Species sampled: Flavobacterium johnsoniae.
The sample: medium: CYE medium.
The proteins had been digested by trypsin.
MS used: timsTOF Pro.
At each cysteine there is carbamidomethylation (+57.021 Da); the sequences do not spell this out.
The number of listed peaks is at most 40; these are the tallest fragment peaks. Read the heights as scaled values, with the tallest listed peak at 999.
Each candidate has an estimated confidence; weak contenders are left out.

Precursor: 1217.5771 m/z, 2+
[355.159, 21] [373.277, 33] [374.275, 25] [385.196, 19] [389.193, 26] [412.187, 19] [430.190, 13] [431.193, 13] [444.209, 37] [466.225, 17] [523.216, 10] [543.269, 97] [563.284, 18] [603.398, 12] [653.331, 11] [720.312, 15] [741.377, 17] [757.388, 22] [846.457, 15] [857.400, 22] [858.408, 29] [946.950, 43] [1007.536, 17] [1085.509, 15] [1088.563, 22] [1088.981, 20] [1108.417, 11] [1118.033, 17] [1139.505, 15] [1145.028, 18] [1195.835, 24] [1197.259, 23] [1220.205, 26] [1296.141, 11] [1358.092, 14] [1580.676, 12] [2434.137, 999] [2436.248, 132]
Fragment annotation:
  2434.137 parent
  543.269 b(6)
  444.209 b(5)
  373.277 y(3)
  741.377 b(8)
  1007.536 y(9)
  603.398 y(5)
Putative peptide: IGSGEVPTDPMPMDASDMMVILK (fairly confident, 90%)
Modified residues: none | Chemical formula: C103H172N24O35S4 | Calculated mass: 2433.1300 Da | Protein match: Cobalt-zinc-cadmium resistance protein CzcA (SAMN05444388_1253, A0A1M6Y2J2) | Taxon: Flavobacterium johnsoniae | Residues the ladder does not order: I1-E5, P7-T8, D9-D14, A15-M18, M19-V20, I21-K23